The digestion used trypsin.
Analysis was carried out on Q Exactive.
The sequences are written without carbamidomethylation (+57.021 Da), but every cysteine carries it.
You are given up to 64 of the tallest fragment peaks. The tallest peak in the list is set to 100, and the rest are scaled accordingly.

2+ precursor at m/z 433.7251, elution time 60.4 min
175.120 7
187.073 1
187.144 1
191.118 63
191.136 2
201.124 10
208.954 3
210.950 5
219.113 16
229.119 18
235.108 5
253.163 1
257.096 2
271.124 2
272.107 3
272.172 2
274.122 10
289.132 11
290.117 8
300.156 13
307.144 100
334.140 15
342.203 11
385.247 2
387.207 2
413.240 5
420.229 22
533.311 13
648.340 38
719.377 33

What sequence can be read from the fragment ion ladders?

Precursor record: m/z 433.7251 | charge 2+ | neutral mass 865.436 Da.

Series: y; read from: C-terminus; start: water plus a proton (19.018):
y2 307.144: +288.126 = perhaps C(+57.02) + K (order unknown)
y3 420.229: +113.085 = L/I
y4 533.311: +113.082 = L/I
y5 648.340: +115.029 = D
y6 719.377: +71.037 = A
Whole peptide (MH+) minus the last y ion: 147.07 = F

b series (read from the N-terminus; start 1.007, a proton):
b2 219.113: +218.106 = perhaps A + F (order unknown)
b3 334.140: +115.027 = D

Partial sequence: FADLL{288.126}. Leu and Ile weigh the same, so both are written L.

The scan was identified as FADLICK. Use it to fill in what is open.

- C(cam)K: calculated 288.126, observed 288.126
Peptide mass: 865.437 Da (calculated).

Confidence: 0.99
Annotation:
307.144 y2
420.229 y3
533.311 y4
648.340 y5
719.377 y6
219.113 b2
334.140 b3
289.132 y2-H2O
290.117 y2-NH3
191.118 a2
187.073 AD internal
201.124 DL-CO internal
229.119 DL internal
274.122 IC internal
300.156 ADL internal
342.203 DLI internal
387.207 LIC internal
413.240 ADLI internal